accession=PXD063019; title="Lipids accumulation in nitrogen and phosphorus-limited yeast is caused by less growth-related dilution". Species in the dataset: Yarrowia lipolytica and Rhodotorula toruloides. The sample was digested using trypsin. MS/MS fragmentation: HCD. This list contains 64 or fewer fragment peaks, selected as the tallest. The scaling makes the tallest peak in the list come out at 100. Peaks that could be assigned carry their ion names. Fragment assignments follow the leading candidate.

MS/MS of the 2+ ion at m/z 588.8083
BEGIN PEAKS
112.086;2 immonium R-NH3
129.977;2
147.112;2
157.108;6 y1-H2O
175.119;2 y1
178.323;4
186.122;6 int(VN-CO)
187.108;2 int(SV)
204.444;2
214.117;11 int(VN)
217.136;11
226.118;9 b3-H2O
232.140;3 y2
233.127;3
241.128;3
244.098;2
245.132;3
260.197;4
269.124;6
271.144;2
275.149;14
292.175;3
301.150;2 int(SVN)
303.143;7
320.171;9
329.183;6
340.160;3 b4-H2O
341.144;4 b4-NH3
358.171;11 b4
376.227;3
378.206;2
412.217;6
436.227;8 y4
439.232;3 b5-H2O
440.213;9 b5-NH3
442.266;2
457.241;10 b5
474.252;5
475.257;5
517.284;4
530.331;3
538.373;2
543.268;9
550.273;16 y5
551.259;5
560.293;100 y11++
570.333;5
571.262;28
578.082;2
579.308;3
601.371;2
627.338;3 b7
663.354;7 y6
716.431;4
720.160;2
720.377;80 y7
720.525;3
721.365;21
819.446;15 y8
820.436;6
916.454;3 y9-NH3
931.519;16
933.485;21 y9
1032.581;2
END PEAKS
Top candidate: GSVNVGINGFGR
ID confidence: firm
Modifications: none
Formula: C50H81N17O16
Precursor mass error: -2.3 ppm
Explained intensity: 60%
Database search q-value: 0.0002
Protein: Glyceraldehyde-3-phosphate dehydrogenase (Rt10032_c15g5469, A0A511KM39)
Residues: 29-40
Organism: Rhodotorula toruloides
Observed mass: 1175.602 Da